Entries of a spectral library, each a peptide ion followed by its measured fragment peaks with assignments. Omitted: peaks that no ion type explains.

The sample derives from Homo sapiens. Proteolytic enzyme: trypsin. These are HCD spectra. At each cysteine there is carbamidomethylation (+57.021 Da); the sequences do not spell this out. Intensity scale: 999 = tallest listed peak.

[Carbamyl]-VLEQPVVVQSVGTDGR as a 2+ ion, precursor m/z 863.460
115.087	74	a1
143.082	318	b1
175.119	30	y1
197.129	168	int PV
215.139	63	int LE-CO
228.168	32	a2
232.141	193	y2
240.098	140	int EQ-H2O
243.134	298	int LE
256.166	385	b2
258.108	164	int EQ
296.198	128	int PVV
325.189	42	int QPV
371.193	221	int LEQ
385.208	193	b3
395.268	40	int PVVV
448.215	42	y4
505.238	211	y5
691.339	146	y7
819.394	134	y8
918.468	267	y9
1017.537	211	y10
1116.609	47	y11
1213.659	999	y12
1341.704	54	y13
Confidence: secure

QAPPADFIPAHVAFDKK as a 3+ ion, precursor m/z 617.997
101.071	129	a1
110.071	760	immonium H
120.081	542	immonium F
129.102	999	y1-H2O
130.086	290	y1-NH3
141.102	144	int AP-CO
147.113	677	y1
169.097	121	int AP
172.108	503	a2
182.092	366	b2-H2O
200.103	234	b2
244.128	170	int DK
275.208	632	y2
280.129	194	b3-NH3
284.124	192	int PAD
306.157	111	int PAH
334.139	115	int ADF
381.177	339	int PPAD
422.737	123	y7++
431.193	352	int PADF
506.783	310	y9++
528.246	220	int PPADF
544.276	128	int PADFI
551.630	460	y15+++
562.261	200	b6-H2O
608.340	428	y5
641.327	424	int PPADFI
707.412	224	y6
709.332	211	b7-H2O
778.412	155	y14++
826.944	488	y15++
844.460	111	y7
1012.555	905	y9
Confidence: secure

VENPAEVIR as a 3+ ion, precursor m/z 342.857
141.103	71	int PA-CO
158.094	39	y1-NH3
169.098	53	int PA
175.120	298	y1
185.166	36	int VI-CO
201.124	613	a2
212.105	31	int NP
213.161	24	int VI
226.083	225	int EN-H2O
229.119	999	b2
244.094	190	int EN
271.178	96	y2-NH3
283.144	14	int NPA
288.204	306	y2
298.142	40	int PAE
325.153	14	b3-H2O
387.273	248	y3
412.223	13	a4
423.191	38	b4-NH3
440.216	117	b4
498.306	114	y4-H2O
511.256	27	b5
516.317	668	y4
587.354	252	y5
684.410	22	y6
Confidence: secure